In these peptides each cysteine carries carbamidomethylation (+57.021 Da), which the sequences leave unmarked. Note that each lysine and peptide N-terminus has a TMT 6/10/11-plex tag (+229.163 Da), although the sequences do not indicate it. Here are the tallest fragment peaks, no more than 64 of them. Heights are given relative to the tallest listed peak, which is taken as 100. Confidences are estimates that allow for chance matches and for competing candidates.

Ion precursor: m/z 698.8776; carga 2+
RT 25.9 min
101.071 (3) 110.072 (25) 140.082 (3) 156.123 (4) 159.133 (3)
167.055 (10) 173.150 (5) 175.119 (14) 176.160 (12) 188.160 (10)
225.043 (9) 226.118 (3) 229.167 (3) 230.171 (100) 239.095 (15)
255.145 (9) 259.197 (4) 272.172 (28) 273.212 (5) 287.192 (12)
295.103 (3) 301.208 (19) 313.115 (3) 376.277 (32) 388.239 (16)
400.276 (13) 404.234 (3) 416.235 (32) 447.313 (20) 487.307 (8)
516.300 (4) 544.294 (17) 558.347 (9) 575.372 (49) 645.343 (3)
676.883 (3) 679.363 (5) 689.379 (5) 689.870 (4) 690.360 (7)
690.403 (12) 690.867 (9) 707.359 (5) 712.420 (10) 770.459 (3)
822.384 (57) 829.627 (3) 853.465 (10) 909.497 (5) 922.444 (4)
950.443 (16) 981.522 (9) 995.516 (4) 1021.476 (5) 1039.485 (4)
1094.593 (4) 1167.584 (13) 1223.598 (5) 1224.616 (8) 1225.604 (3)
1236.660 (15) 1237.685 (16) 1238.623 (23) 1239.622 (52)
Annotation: 376.277 -> y_1; 447.313 -> y_2; 575.372 -> y_3; 690.403 -> y_4; 853.465 -> y_5; 981.522 -> y_6; 287.192 -> b_1; 416.235 -> b_2; 544.294 -> b_3; 707.359 -> b_4; 822.384 -> b_5; 950.443 -> b_6; 1021.476 -> b_7; 558.347 -> y_3-NH3; 259.197 -> a_1; 388.239 -> a_2; 516.300 -> a_3; 679.363 -> a_4; 922.444 -> a_6; 689.870 -> parent-H2O 2+; 690.360 -> parent-NH3 2+; 101.071 -> imm(Q); 230.171 -> intact tag; 690.867 -> parent-NH3 2+ isotope
Top hit: GEQYDQAK
Certainty: very strong, 99%
Modifications: only the fixed ones
Theoretical neutral mass: 1395.7400 Da
Precursor mass error: +0.5 ppm
Intensity explained: 53%
Backbone bonds with an ion: 7 of 7
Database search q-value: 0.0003
Protein: CCR4-NOT transcription complex subunit 1 (CNOT1, A0A669B978)
Residues: 553-560
Species: Oreochromis niloticus
Order taken from the database: none

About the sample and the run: Material from Oreochromis niloticus niloticus was analysed. Conditions of this sample: fraction: 5. For digestion, trypsin was used. Fragmentation by HCD; spectra measured on Q Exactive.